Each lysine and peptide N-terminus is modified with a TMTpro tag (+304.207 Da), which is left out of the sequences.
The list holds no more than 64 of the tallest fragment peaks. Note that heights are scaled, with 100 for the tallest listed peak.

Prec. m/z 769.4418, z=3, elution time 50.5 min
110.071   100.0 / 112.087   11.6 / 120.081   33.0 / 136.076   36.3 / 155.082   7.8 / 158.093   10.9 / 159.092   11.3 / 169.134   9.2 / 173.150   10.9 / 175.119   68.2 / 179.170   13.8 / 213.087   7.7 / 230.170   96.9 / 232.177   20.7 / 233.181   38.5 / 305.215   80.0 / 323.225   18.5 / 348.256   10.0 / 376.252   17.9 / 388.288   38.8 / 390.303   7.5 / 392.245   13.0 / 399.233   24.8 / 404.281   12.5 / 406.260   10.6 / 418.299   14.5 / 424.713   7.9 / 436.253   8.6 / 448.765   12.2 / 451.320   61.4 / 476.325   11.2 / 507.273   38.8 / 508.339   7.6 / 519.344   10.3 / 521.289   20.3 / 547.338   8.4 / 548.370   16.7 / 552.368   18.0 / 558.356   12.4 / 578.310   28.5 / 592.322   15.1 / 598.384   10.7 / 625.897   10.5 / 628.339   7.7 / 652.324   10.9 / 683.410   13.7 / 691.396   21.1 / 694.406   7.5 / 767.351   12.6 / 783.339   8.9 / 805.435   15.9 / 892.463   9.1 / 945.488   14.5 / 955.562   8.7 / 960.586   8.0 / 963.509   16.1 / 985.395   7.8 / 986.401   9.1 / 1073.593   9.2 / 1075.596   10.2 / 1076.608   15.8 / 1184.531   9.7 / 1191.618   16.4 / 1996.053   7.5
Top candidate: SDALNSAIDKMTK
Confidence in the match: high, 99%
Could also be: none in contention
Error: -4.2 ppm | Intensity explained: 28% | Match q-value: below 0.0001 | Protein match: Catenin alpha-1 (CTNNA1, P35221) | Position in protein: 361-373 | Precursor neutral mass: 2305.304 Da
Fragment ions:
110.071   100.0 = unassigned / 112.087   11.6 = unassigned / 120.081   33.0 = unassigned / 136.076   36.3 = unassigned / 155.082   7.8 = unassigned / 158.093   10.9 = unassigned / 159.092   11.3 = unassigned / 169.134   9.2 = unassigned / 173.150   10.9 = unassigned / 175.119   68.2 = unassigned / 179.170   13.8 = unassigned / 213.087   7.7 = unassigned / 230.170   96.9 = unassigned / 232.177   20.7 = unassigned / 233.181   38.5 = unassigned / 305.215   80.0 = cleaved tag / 323.225   18.5 = unassigned / 348.256   10.0 = unassigned / 376.252   17.9 = unassigned / 388.288   38.8 = unassigned / 390.303   7.5 = unassigned / 392.245   13.0 = b1 / 399.233   24.8 = unassigned / 404.281   12.5 = unassigned / 406.260   10.6 = unassigned / 418.299   14.5 = unassigned / 424.713   7.9 = unassigned / 436.253   8.6 = unassigned / 448.765   12.2 = unassigned / 451.320   61.4 = y1 / 476.325   11.2 = unassigned / 507.273   38.8 = b2 / 508.339   7.6 = unassigned / 519.344   10.3 = unassigned / 521.289   20.3 = unassigned / 547.338   8.4 = unassigned / 548.370   16.7 = unassigned / 552.368   18.0 = y2 / 558.356   12.4 = y4++ / 578.310   28.5 = b3 / 592.322   15.1 = unassigned / 598.384   10.7 = unassigned / 625.897   10.5 = unassigned / 628.339   7.7 = unassigned / 652.324   10.9 = unassigned / 683.410   13.7 = y3 / 691.396   21.1 = b4 / 694.406   7.5 = unassigned / 767.351   12.6 = unassigned / 783.339   8.9 = unassigned / 805.435   15.9 = b5 / 892.463   9.1 = b6 / 945.488   14.5 = b7-H2O / 955.562   8.7 = unassigned / 960.586   8.0 = unassigned / 963.509   16.1 = b7 / 985.395   7.8 = unassigned / 986.401   9.1 = unassigned / 1073.593   9.2 = unassigned / 1075.596   10.2 = unassigned / 1076.608   15.8 = unassigned / 1184.531   9.7 = unassigned / 1191.618   16.4 = b9 / 1996.053   7.5 = unassigned

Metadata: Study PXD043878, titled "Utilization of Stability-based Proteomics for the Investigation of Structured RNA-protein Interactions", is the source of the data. Species of origin: Homo sapiens. Conditions of this sample: strain: LNCaP; material: nuclear lysate. Protein cleavage by trypsin. Data were collected with HCD fragmentation on Orbitrap Exploris 480.